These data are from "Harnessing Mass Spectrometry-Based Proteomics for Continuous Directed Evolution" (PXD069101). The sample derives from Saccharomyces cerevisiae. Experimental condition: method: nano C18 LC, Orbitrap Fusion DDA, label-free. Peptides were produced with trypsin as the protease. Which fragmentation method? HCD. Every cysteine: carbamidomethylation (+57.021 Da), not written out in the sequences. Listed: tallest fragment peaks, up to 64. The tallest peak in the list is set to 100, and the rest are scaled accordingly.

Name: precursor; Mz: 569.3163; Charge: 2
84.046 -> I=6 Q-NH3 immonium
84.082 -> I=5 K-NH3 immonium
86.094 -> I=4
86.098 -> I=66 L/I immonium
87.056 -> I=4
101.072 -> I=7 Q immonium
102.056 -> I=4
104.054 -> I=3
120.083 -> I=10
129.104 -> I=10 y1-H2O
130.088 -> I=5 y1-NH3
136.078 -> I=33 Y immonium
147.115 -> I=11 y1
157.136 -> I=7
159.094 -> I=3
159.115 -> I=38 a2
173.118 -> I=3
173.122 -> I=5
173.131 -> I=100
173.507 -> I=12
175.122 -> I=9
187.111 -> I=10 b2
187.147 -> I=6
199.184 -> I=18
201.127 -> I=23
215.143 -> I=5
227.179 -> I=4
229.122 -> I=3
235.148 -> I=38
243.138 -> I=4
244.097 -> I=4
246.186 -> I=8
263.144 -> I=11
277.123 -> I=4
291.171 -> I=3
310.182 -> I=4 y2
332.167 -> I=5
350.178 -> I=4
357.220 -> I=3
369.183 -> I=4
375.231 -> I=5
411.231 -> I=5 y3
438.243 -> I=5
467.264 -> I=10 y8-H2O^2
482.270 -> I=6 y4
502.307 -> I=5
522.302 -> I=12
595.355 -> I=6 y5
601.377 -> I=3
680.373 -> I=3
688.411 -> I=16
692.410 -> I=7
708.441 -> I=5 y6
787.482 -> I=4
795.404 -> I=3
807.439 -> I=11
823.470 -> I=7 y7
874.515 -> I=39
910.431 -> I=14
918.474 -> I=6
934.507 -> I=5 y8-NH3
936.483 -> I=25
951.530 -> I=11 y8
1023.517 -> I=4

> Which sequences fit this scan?
SVQDILATYK
Estimated probability: 99%
Runners-up: none in contention

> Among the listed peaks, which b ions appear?
b2.